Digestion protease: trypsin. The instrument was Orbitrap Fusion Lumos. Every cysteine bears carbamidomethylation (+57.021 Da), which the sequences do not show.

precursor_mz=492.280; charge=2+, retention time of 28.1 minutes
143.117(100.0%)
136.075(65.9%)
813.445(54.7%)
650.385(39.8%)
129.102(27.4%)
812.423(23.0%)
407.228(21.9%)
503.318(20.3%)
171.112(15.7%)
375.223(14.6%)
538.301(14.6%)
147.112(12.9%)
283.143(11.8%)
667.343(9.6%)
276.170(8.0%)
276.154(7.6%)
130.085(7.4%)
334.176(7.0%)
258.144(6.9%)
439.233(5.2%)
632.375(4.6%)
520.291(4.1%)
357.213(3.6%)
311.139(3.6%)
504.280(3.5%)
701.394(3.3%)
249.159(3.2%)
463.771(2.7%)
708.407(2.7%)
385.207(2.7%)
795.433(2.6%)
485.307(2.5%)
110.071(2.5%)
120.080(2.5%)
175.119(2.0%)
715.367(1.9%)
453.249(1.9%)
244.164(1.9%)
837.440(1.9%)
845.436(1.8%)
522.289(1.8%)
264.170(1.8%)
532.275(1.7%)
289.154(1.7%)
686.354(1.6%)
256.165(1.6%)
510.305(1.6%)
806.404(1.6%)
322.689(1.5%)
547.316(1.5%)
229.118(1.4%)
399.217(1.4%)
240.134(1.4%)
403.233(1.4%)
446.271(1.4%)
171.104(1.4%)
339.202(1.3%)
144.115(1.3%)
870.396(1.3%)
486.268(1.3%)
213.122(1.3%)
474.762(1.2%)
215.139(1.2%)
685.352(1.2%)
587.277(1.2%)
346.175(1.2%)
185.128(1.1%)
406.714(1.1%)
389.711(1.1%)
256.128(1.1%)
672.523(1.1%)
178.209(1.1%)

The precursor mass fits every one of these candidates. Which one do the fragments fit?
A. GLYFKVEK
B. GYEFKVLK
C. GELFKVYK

Option A. Count of matched b and y ions: 11 for A, 3 for B and 3 for C.

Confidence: 99%
Fragment matches: 147.112 = y1+, 276.154 = y2+, 375.223 = y3+, 503.318 = y4+, 650.385 = y5+, 813.445 = y6+, 407.228 = y6++, 463.771 = y7++, 171.112 = b2+, 334.176 = b3+, 708.407 = b6+, 129.102 = y1-H2O+, 130.085 = y1-NH3+, 258.144 = y2-H2O+, 357.213 = y3-H2O+, 485.307 = y4-H2O+, 632.375 = y5-H2O+, 795.433 = y6-H2O+, 143.117 = a2+, 229.118 = int VE, 276.170 = int FK, 283.143 = int YF-CO, 311.139 = int YF, 439.233 = int YFK, 504.280 = int FKVE, 538.301 = int YFKV, 120.080 = immonium F, 136.075 = immonium Y